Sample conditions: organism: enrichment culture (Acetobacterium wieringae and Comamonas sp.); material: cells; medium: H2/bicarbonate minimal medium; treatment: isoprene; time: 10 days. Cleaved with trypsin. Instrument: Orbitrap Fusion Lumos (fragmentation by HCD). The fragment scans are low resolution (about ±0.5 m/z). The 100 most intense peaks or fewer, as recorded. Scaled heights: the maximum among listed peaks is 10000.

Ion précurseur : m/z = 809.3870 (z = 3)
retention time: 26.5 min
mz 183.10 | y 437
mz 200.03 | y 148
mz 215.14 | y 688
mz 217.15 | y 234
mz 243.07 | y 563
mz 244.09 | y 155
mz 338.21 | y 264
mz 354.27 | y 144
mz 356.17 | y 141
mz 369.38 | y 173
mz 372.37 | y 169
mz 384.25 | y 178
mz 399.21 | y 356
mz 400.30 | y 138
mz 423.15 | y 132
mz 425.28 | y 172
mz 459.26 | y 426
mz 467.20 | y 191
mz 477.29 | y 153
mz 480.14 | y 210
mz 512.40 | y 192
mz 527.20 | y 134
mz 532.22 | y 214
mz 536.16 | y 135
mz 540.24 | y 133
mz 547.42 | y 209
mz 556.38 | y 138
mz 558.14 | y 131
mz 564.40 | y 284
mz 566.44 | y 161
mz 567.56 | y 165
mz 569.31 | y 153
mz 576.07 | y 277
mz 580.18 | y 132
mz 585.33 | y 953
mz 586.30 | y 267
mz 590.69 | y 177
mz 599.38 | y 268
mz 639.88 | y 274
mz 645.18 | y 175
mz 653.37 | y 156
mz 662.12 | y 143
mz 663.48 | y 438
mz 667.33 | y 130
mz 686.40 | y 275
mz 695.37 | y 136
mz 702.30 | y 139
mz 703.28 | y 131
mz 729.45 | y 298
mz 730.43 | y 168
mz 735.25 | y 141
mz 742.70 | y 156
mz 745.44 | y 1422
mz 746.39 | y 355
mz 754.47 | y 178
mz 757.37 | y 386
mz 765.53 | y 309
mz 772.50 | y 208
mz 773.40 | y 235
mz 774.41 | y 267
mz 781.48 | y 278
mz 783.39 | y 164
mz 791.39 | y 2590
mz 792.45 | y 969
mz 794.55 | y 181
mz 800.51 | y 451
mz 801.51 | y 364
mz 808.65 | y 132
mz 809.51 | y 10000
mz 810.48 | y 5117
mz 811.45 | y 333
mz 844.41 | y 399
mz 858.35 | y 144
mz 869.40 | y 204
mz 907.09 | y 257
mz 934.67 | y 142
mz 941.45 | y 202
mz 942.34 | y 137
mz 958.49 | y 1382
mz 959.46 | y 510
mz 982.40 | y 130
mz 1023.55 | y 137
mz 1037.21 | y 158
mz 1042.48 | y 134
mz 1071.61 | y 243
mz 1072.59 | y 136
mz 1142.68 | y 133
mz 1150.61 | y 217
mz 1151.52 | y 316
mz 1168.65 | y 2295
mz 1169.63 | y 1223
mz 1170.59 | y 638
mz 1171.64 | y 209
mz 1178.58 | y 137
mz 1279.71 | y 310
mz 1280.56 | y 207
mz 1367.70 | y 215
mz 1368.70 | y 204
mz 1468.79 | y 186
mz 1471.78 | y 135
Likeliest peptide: EIISN[Deamidated]NGQTTAQPINSGDSVHDK
Estimated probability: 45%
Lower-ranked matches: EIISNN[Deamidated]GQTTAQPINSGDSVHDK (30%); EIISNNGQTTAQPIN[Deamidated]SGDSVHDK (15%)
Peak annotations for the first candidate: 399.21 y3, 585.33 y5, 757.37 y7, 844.41 y8, 1071.61 y10, 1168.65 y11, 1367.70 y13, 243.07 b2, 356.17 b3, 729.45 b7, 791.39 b15 2+, 1150.61 y11-H2O, 1151.52 y11-NH3, 639.88 y12-H2O 2+, 338.21 b3-H2O, 425.28 b4-H2O, 540.24 b5-H2O, 1042.48 b10-NH3, 215.14 a2, 958.49 y9 or b9, 586.30 y5 iso1, 730.43 b7 iso1, 1072.59 y10 iso1, 1169.63 y11 iso1, 1368.70 y13 iso1